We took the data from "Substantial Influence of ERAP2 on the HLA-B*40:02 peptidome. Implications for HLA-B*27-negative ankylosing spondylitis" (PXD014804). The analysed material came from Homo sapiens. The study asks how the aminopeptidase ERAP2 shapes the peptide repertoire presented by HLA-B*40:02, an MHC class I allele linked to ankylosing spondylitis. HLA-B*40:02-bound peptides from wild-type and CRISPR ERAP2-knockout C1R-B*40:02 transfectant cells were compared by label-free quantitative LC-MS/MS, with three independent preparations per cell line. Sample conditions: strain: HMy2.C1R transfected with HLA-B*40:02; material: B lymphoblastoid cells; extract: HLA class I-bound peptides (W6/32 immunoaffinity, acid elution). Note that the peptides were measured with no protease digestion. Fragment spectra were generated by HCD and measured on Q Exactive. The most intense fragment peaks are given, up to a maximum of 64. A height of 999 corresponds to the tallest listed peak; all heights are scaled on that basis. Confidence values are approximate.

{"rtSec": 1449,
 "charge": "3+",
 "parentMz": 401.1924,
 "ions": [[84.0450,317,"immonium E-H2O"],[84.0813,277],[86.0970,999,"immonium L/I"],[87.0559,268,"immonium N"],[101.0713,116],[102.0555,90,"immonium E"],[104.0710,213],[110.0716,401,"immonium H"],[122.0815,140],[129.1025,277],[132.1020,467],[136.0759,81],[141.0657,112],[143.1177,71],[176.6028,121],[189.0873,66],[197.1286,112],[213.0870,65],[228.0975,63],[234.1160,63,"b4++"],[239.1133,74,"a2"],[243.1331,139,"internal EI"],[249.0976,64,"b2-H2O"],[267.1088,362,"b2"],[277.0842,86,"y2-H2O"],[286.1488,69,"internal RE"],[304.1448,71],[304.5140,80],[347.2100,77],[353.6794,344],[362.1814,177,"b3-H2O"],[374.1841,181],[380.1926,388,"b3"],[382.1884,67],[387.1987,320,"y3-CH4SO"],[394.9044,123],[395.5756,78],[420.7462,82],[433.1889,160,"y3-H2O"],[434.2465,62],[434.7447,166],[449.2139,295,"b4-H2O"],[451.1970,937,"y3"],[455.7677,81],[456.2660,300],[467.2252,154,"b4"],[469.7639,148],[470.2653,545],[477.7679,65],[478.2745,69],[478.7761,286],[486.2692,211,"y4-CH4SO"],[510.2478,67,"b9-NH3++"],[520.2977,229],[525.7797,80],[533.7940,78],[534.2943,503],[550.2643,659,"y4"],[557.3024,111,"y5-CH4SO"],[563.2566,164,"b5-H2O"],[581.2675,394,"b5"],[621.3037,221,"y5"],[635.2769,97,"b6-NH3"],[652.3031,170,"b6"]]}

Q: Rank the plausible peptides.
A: HEISNAVREM(+15.99)
Match probability: 0.99
Alternative assignments: n/a